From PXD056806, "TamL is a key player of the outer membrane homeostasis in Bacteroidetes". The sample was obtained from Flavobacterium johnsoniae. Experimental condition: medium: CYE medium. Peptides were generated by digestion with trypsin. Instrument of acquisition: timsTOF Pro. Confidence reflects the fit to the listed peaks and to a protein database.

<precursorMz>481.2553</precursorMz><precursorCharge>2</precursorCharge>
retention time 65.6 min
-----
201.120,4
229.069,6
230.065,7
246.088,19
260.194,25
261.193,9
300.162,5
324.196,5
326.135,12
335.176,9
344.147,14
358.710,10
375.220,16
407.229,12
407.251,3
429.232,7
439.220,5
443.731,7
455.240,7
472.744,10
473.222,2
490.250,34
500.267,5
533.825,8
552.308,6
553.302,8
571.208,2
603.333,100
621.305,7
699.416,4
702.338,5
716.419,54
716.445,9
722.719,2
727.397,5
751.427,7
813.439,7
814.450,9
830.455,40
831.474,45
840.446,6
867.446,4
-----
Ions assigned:
260.19 y2
375.22 y3
490.25 y4
603.33 y5
716.42 y6
358.71 y6^2
830.46 y7
246.09 b2
473.22 y4-17
472.74 p-17^2
Candidate sequences:
1) MNILDDLK (99%)
Formula: C41H72N10O14S; Error: +1.1 ppm; Share of listed intensity explained: 55%; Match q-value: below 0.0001